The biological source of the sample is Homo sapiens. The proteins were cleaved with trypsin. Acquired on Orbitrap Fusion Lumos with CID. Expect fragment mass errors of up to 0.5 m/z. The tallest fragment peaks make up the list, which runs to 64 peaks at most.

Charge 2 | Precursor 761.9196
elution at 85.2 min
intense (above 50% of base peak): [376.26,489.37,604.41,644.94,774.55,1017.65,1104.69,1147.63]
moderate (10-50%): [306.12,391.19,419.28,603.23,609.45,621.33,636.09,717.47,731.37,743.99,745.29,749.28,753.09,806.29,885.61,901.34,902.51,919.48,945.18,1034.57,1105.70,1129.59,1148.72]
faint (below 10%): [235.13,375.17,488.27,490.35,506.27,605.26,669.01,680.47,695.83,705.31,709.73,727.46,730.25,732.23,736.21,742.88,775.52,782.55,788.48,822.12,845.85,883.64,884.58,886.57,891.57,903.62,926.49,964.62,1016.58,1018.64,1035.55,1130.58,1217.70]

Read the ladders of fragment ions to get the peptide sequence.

Given a precursor m/z of 761.9196 and a charge of 2+, the neutral mass equals 1521.825 Da.

y ladder, read from the C-terminal end, beginning with water plus a proton (19.018):
y1 376.26: +357.24 = K(+229.16)
y2 489.37: +113.11 = L/I
y3 604.41: +115.04 = D
y4 717.47: +113.06 = L/I
y5 774.55: +57.08 = G
y6 902.51: +127.96 = Q
y7 1017.65: +115.14 = D
y8 1104.69: +87.04 = S
y9 1217.70: +113.01 = L/I
Interval from the last y ion to the full peptide (MH+): 305.13 = residues left unassigned

b ions read from the N-terminal end; the starting point is a proton (1.007):
b2 235.13: +234.12 = a gap, perhaps A + Y, or F + S, or H + P, or M(+15.99) + S
b3 306.12: +70.99 = A
b4 419.28: +113.16 = L/I
b5 506.27: +86.99 = S
b6 621.33: +115.06 = D
b7 749.28: +127.95 = Q
b8 806.29: +57.01 = G
b9 919.48: +113.19 = L/I
b10 1034.57: +115.09 = D
b11 1147.63: +113.06 = L/I
Subtracting water and the last b ion from MH+: 357.19 = K(+229.16)

What the steps support is {234.12}ALSDQGLDLK(tmt); they leave the rest open. L stands for leucine or isoleucine, which have the same mass.

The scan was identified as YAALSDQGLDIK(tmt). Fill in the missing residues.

YA accounts for the 234.12 gap (calc. 234.100).
Total: 1521.824 Da calculated, 1521.825 Da from the precursor.

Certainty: almost certain
Identified fragments: 376.26 (y1), 1104.69 (y8), 774.55 (y5), 604.41 (y3), 1147.63 (b11), 644.94 (y10 2+), 1017.65 (y7), 489.37 (y2), 609.45 (y9 2+), 753.09 (precursor-H2O 2+), 919.48 (b9), 1034.57 (b10), 902.51 (y6), 717.47 (y4), 306.12 (b3), 885.61 (y6-NH3), 621.33 (b6), 1105.70 (y8 isotope), 749.28 (b7), 1129.59 (b11-H2O), 636.09 (y10-H2O 2+), 731.37 (b7-H2O), 391.19 (a4), 806.29 (b8), 419.28 (b4), 1148.72 (b11 isotope), 603.23 (b6-H2O), 605.26 (y3 isotope), 235.13 (b2), 490.35 (y2 isotope), 506.27 (b5), 1217.70 (y9), 884.58 (y6-H2O), 1035.55 (b10 isotope), 488.27 (b5-H2O), 903.62 (y6 isotope), 775.52 (y5 isotope), 788.48 (b8-H2O), 1016.58 (b10-H2O), 1018.64 (y7 isotope), 732.23 (b7-H2O isotope), 886.57 (y6-NH3 isotope), 680.47 (y11 2+), 891.57 (a9)